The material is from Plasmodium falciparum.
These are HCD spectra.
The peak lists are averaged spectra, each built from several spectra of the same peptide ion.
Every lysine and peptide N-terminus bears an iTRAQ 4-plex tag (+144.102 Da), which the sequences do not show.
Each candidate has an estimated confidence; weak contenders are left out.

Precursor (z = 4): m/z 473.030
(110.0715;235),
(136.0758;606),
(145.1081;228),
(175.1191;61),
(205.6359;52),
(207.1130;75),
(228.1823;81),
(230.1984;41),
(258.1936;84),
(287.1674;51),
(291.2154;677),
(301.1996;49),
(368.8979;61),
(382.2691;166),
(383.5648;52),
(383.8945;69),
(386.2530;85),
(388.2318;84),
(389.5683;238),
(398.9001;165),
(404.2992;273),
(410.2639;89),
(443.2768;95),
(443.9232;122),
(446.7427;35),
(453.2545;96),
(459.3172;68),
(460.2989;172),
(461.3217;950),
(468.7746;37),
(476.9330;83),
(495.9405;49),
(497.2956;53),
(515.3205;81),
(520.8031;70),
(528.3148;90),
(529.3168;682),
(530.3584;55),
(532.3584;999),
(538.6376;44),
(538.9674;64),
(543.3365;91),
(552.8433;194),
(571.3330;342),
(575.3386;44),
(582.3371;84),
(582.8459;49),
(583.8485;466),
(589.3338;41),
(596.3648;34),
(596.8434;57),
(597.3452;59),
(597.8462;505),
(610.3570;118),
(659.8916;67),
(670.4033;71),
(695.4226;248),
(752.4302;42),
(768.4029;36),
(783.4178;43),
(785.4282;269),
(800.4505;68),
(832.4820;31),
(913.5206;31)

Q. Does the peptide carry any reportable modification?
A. No, none to report.

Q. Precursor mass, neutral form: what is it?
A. 1888.091 Da, found by subtracting 1.00728 from the m/z and multiplying the difference by 4.

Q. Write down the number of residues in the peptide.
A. Residues: 13.

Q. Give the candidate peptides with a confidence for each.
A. LQGQVDKHYAGLK (near certain)

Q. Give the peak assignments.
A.
- y4, 532.3584
- y3, 461.3217
- b7++, 529.3168
- y1, 291.2154
- immonium Y, 136.0758
- b8++, 597.8462
- b4, 571.3330
- y2, 404.2992
- b6, 785.4282
- y5, 695.4226
- immonium H, 110.0715
- intact tag, 145.1081
- y7++, 552.8433
- internal KH-CO, 382.2691
- b8+++, 398.9001
- y8++, 610.3570
- b9+++, 453.2545
- b3, 443.2768
- a4, 543.3365
- internal KH, 410.2639
- b2, 386.2530
- internal DK, 388.2318
- b1, 258.1936
- b10+++, 476.9330
- b5, 670.4033
- b7-NH3++, 520.8031
- y9++, 659.8916
- y7+++, 368.8979
- b11+++, 495.9405
- y11++, 752.4302
- b8-NH3++, 589.3338
- a1, 230.1984
- p-NH3++++, 468.7746
- b6-NH3, 768.4029
- y6, 832.4820

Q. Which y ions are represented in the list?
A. y1, y2, y3, y4, y5, y6, y7, y8, y9 and y11.